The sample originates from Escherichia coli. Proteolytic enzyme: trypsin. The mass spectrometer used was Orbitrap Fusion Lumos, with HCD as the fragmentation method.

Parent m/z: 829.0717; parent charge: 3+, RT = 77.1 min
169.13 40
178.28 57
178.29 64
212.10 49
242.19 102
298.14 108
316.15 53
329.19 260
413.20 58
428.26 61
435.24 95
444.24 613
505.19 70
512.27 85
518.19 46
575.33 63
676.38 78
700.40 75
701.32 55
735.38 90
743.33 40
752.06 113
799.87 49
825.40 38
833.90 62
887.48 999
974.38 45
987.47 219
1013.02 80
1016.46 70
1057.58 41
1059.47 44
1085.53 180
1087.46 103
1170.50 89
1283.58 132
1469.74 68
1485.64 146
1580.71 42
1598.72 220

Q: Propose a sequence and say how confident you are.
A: DSIPVPDYEPEADGIPNTFVPGR
Posterior probability: 99%
Not ruled out: nothing close

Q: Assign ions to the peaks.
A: 329.19: y3 | 428.26: y4 | 575.33: y5 | 676.38: y6 | 887.48: y8 | 444.24: y8++ | 1057.58: y10 | 1469.74: y14 | 735.38: y14++ | 987.47: y18++ | 1085.53: y20++ | 316.15: b3 | 413.20: b4 | 512.27: b5 | 1016.46: b9 | 1485.64: b14 | 1598.72: b15 | 435.24: y8-H2O++ | 298.14: b3-H2O | 1580.71: b15-H2O | 212.10: PN internal | 505.19: PDYE internal | 701.32: PVPDYE internal

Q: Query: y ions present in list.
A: y3, y4, y5, y6, y8, y10, y14, y18 and y20.